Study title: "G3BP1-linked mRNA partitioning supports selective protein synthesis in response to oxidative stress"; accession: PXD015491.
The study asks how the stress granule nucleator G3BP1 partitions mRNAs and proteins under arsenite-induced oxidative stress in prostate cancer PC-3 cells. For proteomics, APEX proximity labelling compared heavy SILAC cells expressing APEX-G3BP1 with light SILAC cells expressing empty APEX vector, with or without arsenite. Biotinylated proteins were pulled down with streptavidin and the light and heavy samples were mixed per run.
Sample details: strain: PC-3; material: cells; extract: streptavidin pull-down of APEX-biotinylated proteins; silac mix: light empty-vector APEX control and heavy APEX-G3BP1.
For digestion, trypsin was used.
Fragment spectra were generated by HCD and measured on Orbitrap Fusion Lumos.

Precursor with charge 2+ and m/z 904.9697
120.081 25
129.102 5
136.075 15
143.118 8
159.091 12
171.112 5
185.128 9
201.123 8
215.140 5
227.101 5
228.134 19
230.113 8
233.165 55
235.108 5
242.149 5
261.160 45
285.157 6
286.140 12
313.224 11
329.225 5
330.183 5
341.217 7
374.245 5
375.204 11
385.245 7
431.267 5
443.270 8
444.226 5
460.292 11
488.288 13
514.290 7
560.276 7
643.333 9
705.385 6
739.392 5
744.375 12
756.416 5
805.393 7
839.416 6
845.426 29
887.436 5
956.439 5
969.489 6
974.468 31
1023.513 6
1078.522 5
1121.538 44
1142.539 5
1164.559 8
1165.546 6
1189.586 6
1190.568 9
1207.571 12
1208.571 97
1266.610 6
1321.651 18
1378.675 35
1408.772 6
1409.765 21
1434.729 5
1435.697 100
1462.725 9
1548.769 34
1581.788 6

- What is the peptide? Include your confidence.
  1) LFIGGLSFETTEESLR[Label:13C(6)15N(4)]	99%

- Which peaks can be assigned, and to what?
  F immonium 120.081, int(IG-CO) 143.118, int(IG) 171.112, y1 185.128, int(LS) 201.123, int(IGG) 228.134, a2 233.165, int(SF) 235.108, b2 261.160, int(IGGL) 341.217, b3 374.245, int(FIGG) 375.204, y3 385.245, b4 431.267, a5 460.292, b5 488.288, y4 514.290, y5 643.333, y6 744.375, y15-H2O 2+ 839.416, y7 845.426, y8 974.468, y9 1121.538, y10-H2O 1190.568, y10 1208.571, y11 1321.651, y12 1378.675, y13 1435.697, y14 1548.769